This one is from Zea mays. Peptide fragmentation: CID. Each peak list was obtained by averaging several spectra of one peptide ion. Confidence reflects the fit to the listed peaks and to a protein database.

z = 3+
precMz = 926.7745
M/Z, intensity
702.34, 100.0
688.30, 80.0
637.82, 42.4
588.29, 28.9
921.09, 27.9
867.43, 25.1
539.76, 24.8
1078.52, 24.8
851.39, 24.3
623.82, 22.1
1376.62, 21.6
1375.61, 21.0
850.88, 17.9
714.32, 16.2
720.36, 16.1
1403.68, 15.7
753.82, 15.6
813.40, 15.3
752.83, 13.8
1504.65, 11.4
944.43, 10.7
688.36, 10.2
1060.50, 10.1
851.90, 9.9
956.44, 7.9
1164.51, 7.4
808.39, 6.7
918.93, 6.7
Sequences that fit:
* PSLEGHVFPNPVEPNGYMVMLC(+57.02)YK (very likely, 90%)
Molecular formula: C126H188N30O35S3
Calculated monoisotopic mass: 2777.3016 Da
Share of listed intensity explained: 90%
Backbone bonds with an ion: 10 of 23
Residues whose order the peaks leave open: P1-V7, P9-N10, P14-N15, G16-Y17, M20-K24
Fragment ions: 539.76 (b10++), 588.29 (b11++), 637.82 (b12++), 688.30 (y11++), 702.34 (b13++), 714.32 (y5), 720.36 (b7), 752.83 (y12++), 813.40 (y6), 850.88 (y14++), 851.39 (y14++ 13C), 851.90 (y14++ 13C2), 867.43 (b8), 921.09 (precursor-NH3+++), 944.43 (y7), 956.44 (y16++), 1060.50 (b10-H2O), 1078.52 (b10), 1164.51 (y9), 1375.61 (y11), 1376.62 (y11 13C), 1403.68 (b13), 1504.65 (y12)